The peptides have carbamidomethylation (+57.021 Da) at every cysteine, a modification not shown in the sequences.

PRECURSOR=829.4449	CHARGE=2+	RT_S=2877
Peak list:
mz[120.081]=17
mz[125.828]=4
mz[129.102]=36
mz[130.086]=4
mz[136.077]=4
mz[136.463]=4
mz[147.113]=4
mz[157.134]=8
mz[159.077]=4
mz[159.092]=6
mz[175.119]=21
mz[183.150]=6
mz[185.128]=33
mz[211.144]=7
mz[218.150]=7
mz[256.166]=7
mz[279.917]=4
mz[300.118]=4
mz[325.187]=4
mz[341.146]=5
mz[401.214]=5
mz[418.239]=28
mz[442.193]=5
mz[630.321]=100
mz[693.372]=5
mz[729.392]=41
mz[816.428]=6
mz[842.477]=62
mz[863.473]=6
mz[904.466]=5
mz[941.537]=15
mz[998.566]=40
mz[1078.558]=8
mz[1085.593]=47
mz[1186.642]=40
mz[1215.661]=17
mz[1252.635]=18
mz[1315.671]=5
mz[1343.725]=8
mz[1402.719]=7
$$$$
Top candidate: LAASETSGVLVPDTAAR [99%]
Modifications: none; Formula: C70H120N20O26; Monoisotopic mass: 1656.8683 Da; Backbone bonds with an ion: 12 of 16; Observed mass: 1656.875 Da
Fragment assignments: {"630.321": "y6", "842.477": "y8", "1085.593": "y11", "729.392": "y7", "998.566": "y10", "1186.642": "y12", "185.128": "b2", "418.239": "y4", "175.119": "y1", "941.537": "y9", "157.134": "a2", "256.166": "b3", "1402.719": "y14", "401.214": "y4-17", "1315.671": "y13", "325.187": "b4-18", "159.077": "internal AS"}

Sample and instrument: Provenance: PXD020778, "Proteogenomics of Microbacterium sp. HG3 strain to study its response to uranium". The sample under study is from Microbacterium sp. Sample details: strain: HG3. The enzyme used for digestion was trypsin. What were the spectra measured on? Q Exactive HF.